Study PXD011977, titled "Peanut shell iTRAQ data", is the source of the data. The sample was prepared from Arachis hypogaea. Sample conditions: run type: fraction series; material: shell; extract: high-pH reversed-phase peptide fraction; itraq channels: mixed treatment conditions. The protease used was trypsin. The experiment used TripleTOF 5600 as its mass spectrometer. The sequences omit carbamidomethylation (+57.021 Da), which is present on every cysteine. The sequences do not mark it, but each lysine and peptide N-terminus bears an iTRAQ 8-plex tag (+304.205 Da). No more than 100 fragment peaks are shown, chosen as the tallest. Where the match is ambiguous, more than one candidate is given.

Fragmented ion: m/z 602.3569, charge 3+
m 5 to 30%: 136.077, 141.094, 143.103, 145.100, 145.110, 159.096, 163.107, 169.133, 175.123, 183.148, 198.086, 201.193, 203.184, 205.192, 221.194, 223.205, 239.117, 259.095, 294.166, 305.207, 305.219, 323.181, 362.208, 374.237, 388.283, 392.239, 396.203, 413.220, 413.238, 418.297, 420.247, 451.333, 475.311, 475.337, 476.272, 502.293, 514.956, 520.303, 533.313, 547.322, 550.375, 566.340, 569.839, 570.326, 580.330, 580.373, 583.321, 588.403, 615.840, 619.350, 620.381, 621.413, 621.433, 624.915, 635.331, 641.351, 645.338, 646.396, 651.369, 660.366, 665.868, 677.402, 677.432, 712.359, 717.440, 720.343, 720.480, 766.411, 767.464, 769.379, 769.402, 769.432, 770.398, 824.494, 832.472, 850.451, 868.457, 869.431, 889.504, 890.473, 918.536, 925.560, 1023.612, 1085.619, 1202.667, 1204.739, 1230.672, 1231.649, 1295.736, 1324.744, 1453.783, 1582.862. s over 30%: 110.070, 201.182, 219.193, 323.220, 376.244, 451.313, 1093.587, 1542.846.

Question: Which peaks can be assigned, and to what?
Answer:
451.31 y1
550.38 y2
621.43 y3
720.48 y4
665.87 y10(2+)
376.24 b1
475.31 b2
588.40 b3
717.44 b4
832.47 b5
889.50 b6
1085.62 b8
305.21 tag ion

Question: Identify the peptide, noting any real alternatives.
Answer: AVLEN(+0.98)GPVVAVK
Match probability: 0.99
Not ruled out: none found

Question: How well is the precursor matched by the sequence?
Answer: -23.8 ppm, based on a calculated m/z of 602.3713.

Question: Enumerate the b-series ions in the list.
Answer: b1, b2, b3, b4, b5, b6 and b8.

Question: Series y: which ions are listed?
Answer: y1, y2, y3, y4 and y10.

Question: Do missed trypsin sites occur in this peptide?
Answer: Zero missed sites.